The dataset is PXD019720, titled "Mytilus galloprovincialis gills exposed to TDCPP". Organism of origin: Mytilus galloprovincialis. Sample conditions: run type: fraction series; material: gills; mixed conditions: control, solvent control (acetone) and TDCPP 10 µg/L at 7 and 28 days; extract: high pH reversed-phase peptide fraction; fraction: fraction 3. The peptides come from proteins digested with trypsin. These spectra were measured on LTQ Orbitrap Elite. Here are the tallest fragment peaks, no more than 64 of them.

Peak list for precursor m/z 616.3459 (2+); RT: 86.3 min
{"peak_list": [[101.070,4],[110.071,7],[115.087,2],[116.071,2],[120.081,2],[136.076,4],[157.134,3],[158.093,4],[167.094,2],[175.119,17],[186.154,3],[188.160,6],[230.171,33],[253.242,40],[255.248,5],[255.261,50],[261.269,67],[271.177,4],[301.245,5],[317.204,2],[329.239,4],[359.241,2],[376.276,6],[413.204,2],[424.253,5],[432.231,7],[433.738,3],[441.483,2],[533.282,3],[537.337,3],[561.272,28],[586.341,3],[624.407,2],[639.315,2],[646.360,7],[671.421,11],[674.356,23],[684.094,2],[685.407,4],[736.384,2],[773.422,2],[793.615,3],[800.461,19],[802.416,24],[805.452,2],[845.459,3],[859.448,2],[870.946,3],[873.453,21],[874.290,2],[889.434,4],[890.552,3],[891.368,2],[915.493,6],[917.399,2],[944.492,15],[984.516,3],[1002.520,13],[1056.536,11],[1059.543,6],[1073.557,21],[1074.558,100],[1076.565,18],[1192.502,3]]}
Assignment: (tmt)-SDEIQAAIR
Match probability: 99%
Could also be: none close
Intensity explained: 35% | Cleavages seen: 8 of 8 | Neutral mass: 1230.677 Da | Stretches of unproven order: none
Ions assigned: imm Q at 101.070, y1-NH3 at 158.093, y1 at 175.119, intact tag at 230.171, y2-NH3 at 271.177, b1 at 317.204, y3 at 359.241, b2 at 432.231, a3 at 533.282, b3 at 561.272, a4 at 646.360, y6 at 671.421, b4 at 674.356, y7 at 800.461, b5 at 802.416, a6 at 845.459, b6 at 873.453, y8 at 915.493, b7 at 944.492